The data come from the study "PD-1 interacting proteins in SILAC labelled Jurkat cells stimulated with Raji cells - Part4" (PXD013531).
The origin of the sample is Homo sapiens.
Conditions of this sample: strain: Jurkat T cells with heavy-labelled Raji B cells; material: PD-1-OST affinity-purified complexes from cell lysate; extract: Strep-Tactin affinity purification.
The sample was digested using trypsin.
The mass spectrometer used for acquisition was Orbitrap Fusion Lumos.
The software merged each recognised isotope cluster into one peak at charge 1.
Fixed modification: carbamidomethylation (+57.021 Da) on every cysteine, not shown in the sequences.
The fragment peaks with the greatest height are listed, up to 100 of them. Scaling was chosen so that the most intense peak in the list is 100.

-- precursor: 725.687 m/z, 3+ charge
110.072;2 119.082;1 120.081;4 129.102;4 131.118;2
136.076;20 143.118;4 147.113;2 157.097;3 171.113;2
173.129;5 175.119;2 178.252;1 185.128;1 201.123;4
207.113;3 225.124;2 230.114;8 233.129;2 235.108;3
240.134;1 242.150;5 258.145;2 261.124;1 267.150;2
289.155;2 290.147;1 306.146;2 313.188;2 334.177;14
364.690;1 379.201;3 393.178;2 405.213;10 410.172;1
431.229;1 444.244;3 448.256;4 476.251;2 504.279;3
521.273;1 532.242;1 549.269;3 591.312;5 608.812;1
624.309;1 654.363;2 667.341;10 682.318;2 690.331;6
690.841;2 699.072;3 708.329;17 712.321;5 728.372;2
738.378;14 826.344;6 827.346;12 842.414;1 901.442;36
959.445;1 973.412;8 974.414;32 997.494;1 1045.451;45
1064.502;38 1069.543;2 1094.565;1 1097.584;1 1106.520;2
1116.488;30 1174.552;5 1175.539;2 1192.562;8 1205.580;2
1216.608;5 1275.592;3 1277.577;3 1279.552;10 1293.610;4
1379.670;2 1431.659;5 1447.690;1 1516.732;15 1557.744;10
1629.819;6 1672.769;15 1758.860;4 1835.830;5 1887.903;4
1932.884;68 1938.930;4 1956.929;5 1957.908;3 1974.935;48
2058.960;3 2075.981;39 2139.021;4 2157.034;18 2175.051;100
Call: VTSEELHYFVQNHFTSAR[Label:13C(6)15N(4)], 99%
Formula: C91[13C]6H141N23[15N]4O30
Calculated mass: 2174.0420 Da
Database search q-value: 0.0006
Taxon: Homo sapiens
Precursor neutral mass: 2174.039 Da
Order taken from the database: T15-A17
Marked peaks: {"y1": 185.13, "y4": 444.24, "y5": 591.31, "y6": 728.37, "y6^2": 364.69, "y7": 842.41, "y9": 1069.54, "y10": 1216.61, "y10^2": 608.81, "y11": 1379.67, "y12": 1516.73, "y13": 1629.82, "y14": 1758.86, "y15": 1887.90, "y16": 1974.94, "y17": 2075.98, "b2": 201.12, "b8": 959.45, "b9": 1106.52, "b10": 1205.58, "b12": 1447.69, "y16-18": 1956.93, "y16-17": 1957.91, "y17-17": 2058.96, "a2": 173.13, "precursor": 2175.05, "immonium H": 110.07, "immonium F": 120.08, "immonium Y": 136.08}